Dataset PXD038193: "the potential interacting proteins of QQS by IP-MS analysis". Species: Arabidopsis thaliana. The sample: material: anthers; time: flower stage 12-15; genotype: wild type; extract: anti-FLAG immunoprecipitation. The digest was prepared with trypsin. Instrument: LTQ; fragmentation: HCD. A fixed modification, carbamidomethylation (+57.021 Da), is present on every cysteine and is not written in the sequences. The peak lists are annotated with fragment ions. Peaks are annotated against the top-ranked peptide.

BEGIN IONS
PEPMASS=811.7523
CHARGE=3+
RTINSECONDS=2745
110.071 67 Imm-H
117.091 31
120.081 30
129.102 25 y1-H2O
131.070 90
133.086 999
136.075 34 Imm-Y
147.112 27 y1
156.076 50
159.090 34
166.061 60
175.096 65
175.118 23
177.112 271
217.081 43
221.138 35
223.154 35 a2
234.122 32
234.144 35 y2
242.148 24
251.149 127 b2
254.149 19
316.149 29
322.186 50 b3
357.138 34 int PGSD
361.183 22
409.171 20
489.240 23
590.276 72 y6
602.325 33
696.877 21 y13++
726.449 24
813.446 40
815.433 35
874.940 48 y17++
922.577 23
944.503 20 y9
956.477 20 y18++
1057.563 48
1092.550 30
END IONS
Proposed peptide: IHASIYPGSDPTHLLQLPGSDSK
Certainty: 90%
Mods: none | Chemical formula: C108H169N29O35 | Mass error: +0.6 ppm | Bonds covered: 9 of 22 | Precursor neutral mass: 2432.235 Da | Order not fixed by the main ion series: I1-H2, S4-I5, P7-D10, P11-L14, L15-L17, P18-D21